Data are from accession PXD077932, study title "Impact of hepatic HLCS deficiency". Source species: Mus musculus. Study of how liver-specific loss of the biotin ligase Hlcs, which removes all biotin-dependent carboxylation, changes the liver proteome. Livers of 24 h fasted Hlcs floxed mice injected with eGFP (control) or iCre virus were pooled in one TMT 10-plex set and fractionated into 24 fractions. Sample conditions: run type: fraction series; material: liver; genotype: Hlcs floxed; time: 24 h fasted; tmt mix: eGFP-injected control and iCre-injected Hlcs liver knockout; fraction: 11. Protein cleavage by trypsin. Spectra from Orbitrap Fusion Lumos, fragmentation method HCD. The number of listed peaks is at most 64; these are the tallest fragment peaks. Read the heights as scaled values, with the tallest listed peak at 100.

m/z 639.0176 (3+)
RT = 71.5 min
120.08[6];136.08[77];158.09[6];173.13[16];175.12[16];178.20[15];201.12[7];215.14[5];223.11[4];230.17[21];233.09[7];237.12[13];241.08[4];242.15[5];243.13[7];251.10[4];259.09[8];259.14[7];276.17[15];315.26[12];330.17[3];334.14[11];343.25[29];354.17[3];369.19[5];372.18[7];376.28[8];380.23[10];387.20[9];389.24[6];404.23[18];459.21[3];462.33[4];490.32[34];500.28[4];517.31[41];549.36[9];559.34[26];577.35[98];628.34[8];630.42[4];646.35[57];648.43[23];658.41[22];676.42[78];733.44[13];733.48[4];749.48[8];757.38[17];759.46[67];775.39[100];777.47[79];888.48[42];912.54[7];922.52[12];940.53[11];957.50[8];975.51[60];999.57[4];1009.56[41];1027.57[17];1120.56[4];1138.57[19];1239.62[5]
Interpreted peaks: {"y(1)": 175.12, "y(2)": 276.17, "y(3)": 404.23, "y(4)": 517.31, "y(5)": 646.35, "y(6)": 775.39, "y(7)": 888.48, "y(8)": 975.51, "y(9)": 1138.57, "y(10)": 1239.62, "b(1)": 343.25, "b(2)": 490.32, "b(3)": 577.35, "b(4)": 676.42, "b(5)": 777.47, "b(6)": 940.53, "b(7)": 1027.57, "y(1)-NH3": 158.09, "y(2)-NH3": 259.14, "y(3)-NH3": 387.20, "y(4)-NH3": 500.28, "y(5)-H2O": 628.34, "y(6)-H2O": 757.38, "y(8)-H2O": 957.50, "y(9)-H2O": 1120.56, "b(3)-H2O": 559.34, "b(4)-H2O": 658.41, "b(5)-H2O": 759.46, "b(6)-H2O": 922.52, "b(7)-H2O": 1009.56, "a(1)": 315.26, "a(2)": 462.33, "a(3)": 549.36, "a(4)": 648.43, "a(5)": 749.48, "a(6)": 912.54, "a(7)": 999.57, "int(VT-CO)": 173.13, "int(VT)": 201.12, "int(LE-CO)": 215.14, "int(YS-CO)": 223.11, "int(YS-H2O)": 233.09, "int(EE-H2O)": 241.08, "int(LQ)": 242.15, "int(LE)": 243.13, "int(YS)": 251.10, "int(EE)": 259.09, "int(SLE)": 330.17, "int(LEE-H2O)": 354.17, "int(LEE)": 372.18, "int(SLEE)": 459.21, "Imm-F": 120.08, "Imm-Y": 136.08, "cleaved tag": 230.17}
Possible peptides: {"(tmt)-IFSVTYSLEELQTR": 0.99}
Chemical formula: C84[13C]4H140N19[15N]O27
Explained intensity: 93%
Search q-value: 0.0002